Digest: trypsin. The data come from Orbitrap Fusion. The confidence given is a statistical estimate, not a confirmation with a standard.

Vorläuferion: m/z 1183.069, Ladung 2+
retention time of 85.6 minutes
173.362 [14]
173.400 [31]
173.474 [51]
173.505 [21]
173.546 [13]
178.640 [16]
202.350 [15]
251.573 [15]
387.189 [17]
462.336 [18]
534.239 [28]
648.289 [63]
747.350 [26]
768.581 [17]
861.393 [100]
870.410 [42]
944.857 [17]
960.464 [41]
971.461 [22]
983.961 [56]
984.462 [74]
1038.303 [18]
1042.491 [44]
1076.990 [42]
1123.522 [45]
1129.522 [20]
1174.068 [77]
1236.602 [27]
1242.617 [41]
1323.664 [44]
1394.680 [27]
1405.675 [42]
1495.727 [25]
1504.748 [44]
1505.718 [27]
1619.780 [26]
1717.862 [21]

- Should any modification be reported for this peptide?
  No, there is none to report.

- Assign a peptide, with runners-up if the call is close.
  LVADGGYGHTASLYVNVNEEEK (confidence 99%)

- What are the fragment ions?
  534.239 (y4), 648.289 (y5), 747.350 (y6), 861.393 (y7), 960.464 (y8), 1123.522 (y9), 1236.602 (y10), 1323.664 (y11), 1394.680 (y12), 1495.727 (y13), 983.961 (y18^2), 1076.990 (y20^2), 870.410 (b9), 971.461 (b10), 1042.491 (b11), 1129.522 (b12), 1242.617 (b13), 1405.675 (b14), 1504.748 (b15), 1717.862 (b17), 387.189 (y3-H2O), 1174.068 (precursor-H2O^2), 984.462 (y18^2+i)